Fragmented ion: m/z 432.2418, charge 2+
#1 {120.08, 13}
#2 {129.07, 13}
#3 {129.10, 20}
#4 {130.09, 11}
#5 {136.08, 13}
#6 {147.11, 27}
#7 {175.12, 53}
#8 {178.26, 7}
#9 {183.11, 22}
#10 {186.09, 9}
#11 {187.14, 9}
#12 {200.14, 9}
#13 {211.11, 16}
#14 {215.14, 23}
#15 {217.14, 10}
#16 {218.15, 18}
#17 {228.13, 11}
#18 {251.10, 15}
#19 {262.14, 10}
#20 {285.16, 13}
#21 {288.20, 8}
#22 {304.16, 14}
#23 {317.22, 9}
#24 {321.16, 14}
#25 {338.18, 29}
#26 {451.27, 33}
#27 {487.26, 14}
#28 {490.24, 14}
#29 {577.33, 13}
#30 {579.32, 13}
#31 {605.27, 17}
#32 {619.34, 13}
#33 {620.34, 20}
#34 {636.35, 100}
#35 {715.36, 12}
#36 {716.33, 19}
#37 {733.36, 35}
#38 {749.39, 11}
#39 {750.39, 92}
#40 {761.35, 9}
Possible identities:
#1 LNGQIYR [near certain]
Monoisotopic mass: 862.4661 Da; Precursor mass error: +3.4 ppm; Backbone bonds with an ion: 6 of 6
Peak annotations:
#1 {120.08, 13} = unassigned
#2 {129.07, 13} = unassigned
#3 {129.10, 20} = unassigned
#4 {130.09, 11} = unassigned
#5 {136.08, 13} = Imm-Y
#6 {147.11, 27} = unassigned
#7 {175.12, 53} = y1
#8 {178.26, 7} = unassigned
#9 {183.11, 22} = unassigned
#10 {186.09, 9} = internal GQ
#11 {187.14, 9} = unassigned
#12 {200.14, 9} = a2
#13 {211.11, 16} = b2-NH3
#14 {215.14, 23} = unassigned
#15 {217.14, 10} = unassigned
#16 {218.15, 18} = unassigned
#17 {228.13, 11} = b2
#18 {251.10, 15} = unassigned
#19 {262.14, 10} = unassigned
#20 {285.16, 13} = b3
#21 {288.20, 8} = unassigned
#22 {304.16, 14} = unassigned
#23 {317.22, 9} = unassigned
#24 {321.16, 14} = y2-NH3
#25 {338.18, 29} = y2
#26 {451.27, 33} = y3
#27 {487.26, 14} = unassigned
#28 {490.24, 14} = unassigned
#29 {577.33, 13} = unassigned
#30 {579.32, 13} = y4
#31 {605.27, 17} = unassigned
#32 {619.34, 13} = unassigned
#33 {620.34, 20} = unassigned
#34 {636.35, 100} = y5
#35 {715.36, 12} = unassigned
#36 {716.33, 19} = unassigned
#37 {733.36, 35} = y6-NH3
#38 {749.39, 11} = unassigned
#39 {750.39, 92} = y6
#40 {761.35, 9} = unassigned

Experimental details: Sample origin: Moorella thermoacetica ATCC 39073. Experimental condition: strain: ATCC 39073. Digestion: trypsin. The instrument in this experiment was Orbitrap Fusion Lumos; ions were fragmented by HCD.